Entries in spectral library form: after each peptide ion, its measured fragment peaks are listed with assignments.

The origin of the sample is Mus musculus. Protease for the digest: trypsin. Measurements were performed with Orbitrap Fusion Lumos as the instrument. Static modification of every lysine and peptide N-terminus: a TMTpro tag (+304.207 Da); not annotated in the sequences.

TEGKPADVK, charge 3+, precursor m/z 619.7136
  173.149 -> 529
  230.170 -> 4455
  232.177 -> 800
  233.180 -> 1739
  244.679 -> 355
  250.163 -> 1029
  305.214 -> 3647 (cleaved tag)
  360.198 -> 383
  388.288 -> 2274
  406.262 -> 1728 (b1)
  451.319 -> 3769 (y1)
  490.331 -> 481
  507.310 -> 412 (a2)
  535.304 -> 2114 (b2)
  550.388 -> 5864 (y2)
  562.316 -> 356
  592.326 -> 893 (b3)
  609.352 -> 1313
  611.299 -> 540
  633.406 -> 357 (y6++)
  665.415 -> 1689 (y3)
  672.370 -> 410
  724.385 -> 712
  736.450 -> 676 (y4)
  773.446 -> 387
  795.465 -> 424
  832.501 -> 428
  835.415 -> 381
  852.442 -> 608
  902.488 -> 402
  965.526 -> 540
  993.507 -> 441
  996.633 -> 1861 (a4)
  1024.626 -> 5405 (b4)
  1094.564 -> 417
  1146.609 -> 748
  1147.608 -> 1556
  1162.689 -> 570
  1167.707 -> 597
  1177.606 -> 365
  1192.717 -> 581 (b6)
  1237.753 -> 1380
  1245.679 -> 400
  1251.693 -> 622
  1307.742 -> 5800 (b7)
  1322.827 -> 1908 (y7)
  1406.812 -> 1705 (b8)
  1424.822 -> 458
  1451.872 -> 966 (y8)
  1463.812 -> 488
  1470.835 -> 503
  1517.839 -> 692
  1534.851 -> 2306
  1542.872 -> 3115
  1546.885 -> 4904
  1552.917 -> 1598
  1574.877 -> 367
  1609.934 -> 368
  1624.948 -> 563
  1666.000 -> 9999
  1678.971 -> 1036
  1695.988 -> 6625
  1725.976 -> 1496
  1839.113 -> 444
Confidence in the match: 0.99

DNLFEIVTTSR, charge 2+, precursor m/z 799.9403
  110.071 -> 682
  120.081 -> 1589 (imm F)
  136.075 -> 1000
  158.092 -> 782 (y1-NH3)
  175.119 -> 4135 (y1)
  178.302 -> 771
  230.170 -> 2876
  232.176 -> 694
  245.124 -> 779 (y2-NH3)
  262.151 -> 914 (y2)
  277.119 -> 657
  305.214 -> 2593 (cleaved tag)
  321.155 -> 573
  323.226 -> 1197
  335.225 -> 1767
  363.198 -> 618 (y3)
  390.304 -> 1139
  418.299 -> 2352
  420.241 -> 3193 (b1)
  451.319 -> 1266
  462.243 -> 593
  464.246 -> 1059 (y4)
  473.334 -> 641
  519.288 -> 583
  531.380 -> 1510
  534.284 -> 1340 (b2)
  563.313 -> 724 (y5)
  619.372 -> 729 (a3)
  623.351 -> 874
  630.450 -> 824
  639.291 -> 604
  647.368 -> 2922 (b3)
  676.399 -> 1936 (y6)
  681.407 -> 633
  717.445 -> 1244
  729.518 -> 708
  782.423 -> 586
  782.502 -> 5483
  794.439 -> 1232 (b4)
  805.442 -> 831 (y7)
  883.434 -> 3061
  923.479 -> 4292 (b5)
  952.508 -> 1124 (y8)
  977.524 -> 1432
  1036.564 -> 1616 (b6)
  1066.597 -> 1284
  1136.628 -> 1545
  1163.613 -> 1227
  1179.636 -> 2148 (y10)
  1180.638 -> 9247
  1182.604 -> 1141
  1278.630 -> 601
  1295.667 -> 1288
  1350.685 -> 741
  1367.713 -> 1160
  1370.714 -> 2420
  1378.687 -> 554
  1395.708 -> 1324
  1420.726 -> 861
  1421.721 -> 2910
  1438.740 -> 9999
  1467.734 -> 1122
  1555.850 -> 1587
  1581.866 -> 2705
Confidence in the match: 0.99

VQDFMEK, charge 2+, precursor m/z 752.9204
  110.071 -> 302
  120.081 -> 344 (imm F)
  136.075 -> 980
  173.149 -> 456
  175.119 -> 1163
  178.300 -> 344
  179.169 -> 705
  230.170 -> 5200
  232.177 -> 1087
  233.180 -> 2856
  244.093 -> 367 (int(QD))
  248.194 -> 321
  304.212 -> 313
  304.231 -> 499
  305.214 -> 6952 (cleaved tag)
  323.225 -> 431
  369.262 -> 515
  376.252 -> 638
  376.288 -> 4445 (a1)
  388.288 -> 1782
  391.161 -> 726 (int(QDF))
  404.283 -> 8774 (b1)
  451.320 -> 7089 (y1)
  504.347 -> 464 (a2)
  522.202 -> 412 (int(QDFM))
  522.357 -> 407
  532.341 -> 3020 (b2)
  562.351 -> 399 (y2-H2O)
  580.362 -> 3964 (y2)
  582.399 -> 475
  586.390 -> 315
  647.368 -> 9999 (b3)
  657.424 -> 445
  671.300 -> 1218
  709.522 -> 499
  711.402 -> 3159 (y3)
  743.915 -> 324 (parent-H2O++)
  744.409 -> 747 (parent-NH3++)
  766.442 -> 1365 (a4)
  792.922 -> 322
  794.435 -> 4609 (b4)
  858.470 -> 5361 (y4)
  897.482 -> 709 (a5)
  925.476 -> 3271 (b5)
  973.496 -> 2387 (y5)
  1026.520 -> 731 (a6)
  1045.487 -> 320
  1048.503 -> 411
  1054.518 -> 3479 (b6)
  1071.546 -> 438
  1072.531 -> 1096
  1079.434 -> 328
  1083.545 -> 462 (y6-H2O)
  1084.534 -> 1247 (y6-NH3)
  1101.554 -> 3557 (y6)
  1111.529 -> 313
  1184.567 -> 341
  1200.625 -> 1269
  1207.480 -> 840
  1272.656 -> 923
  1275.665 -> 1288
  1325.677 -> 357
  1326.676 -> 802
  1343.692 -> 4870
Confidence in the match: 0.99

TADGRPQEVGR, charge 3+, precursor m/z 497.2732
  112.087 -> 374 (imm R-NH3)
  115.086 -> 421
  116.071 -> 211
  120.081 -> 135
  140.082 -> 126
  157.108 -> 131 (y1-H2O)
  158.092 -> 600 (y1-NH3)
  159.075 -> 164
  172.108 -> 321
  175.119 -> 1431 (y1)
  197.103 -> 926
  214.129 -> 534 (y2-H2O)
  226.118 -> 410 (int(PQ))
  230.170 -> 208
  232.140 -> 370 (y2)
  288.203 -> 732
  305.214 -> 165 (cleaved tag)
  312.130 -> 191
  314.182 -> 188 (y3-NH3)
  331.209 -> 1420 (y3)
  355.161 -> 478 (int(PQE))
  406.262 -> 543 (b1)
  460.251 -> 636 (y4)
  477.298 -> 507 (b2)
  488.290 -> 158
  540.288 -> 251
  568.283 -> 530
  571.284 -> 297 (y5-NH3)
  588.309 -> 568 (y5)
  592.325 -> 2978 (b3)
  639.357 -> 145
  668.336 -> 258 (y6-NH3)
  685.361 -> 6113 (y6)
  689.361 -> 133
  705.384 -> 297
  706.386 -> 600
  724.373 -> 293
  742.383 -> 412
  777.454 -> 143 (a5)
  788.421 -> 317 (b5-NH3)
  805.449 -> 558 (b5)
  824.435 -> 304 (y7-NH3)
  880.474 -> 130 (y8-H2O)
  881.457 -> 586 (y8-NH3)
  898.485 -> 9999 (y8)
  907.451 -> 229
  953.476 -> 172
  976.559 -> 334
  996.484 -> 514 (y9-NH3)
  999.466 -> 222
  1013.513 -> 159 (y9)
  1024.515 -> 271
  1030.559 -> 181 (b7)
  1067.520 -> 678 (y10-NH3)
  1084.548 -> 132 (y10)
  1125.559 -> 144
  1131.607 -> 496 (a8)
  1159.602 -> 637 (b8)
  1168.567 -> 315
  1258.650 -> 197
  1297.678 -> 271 (b10-H2O)
  1311.644 -> 741
  1328.667 -> 1720
  1357.665 -> 173
Confidence in the match: 0.99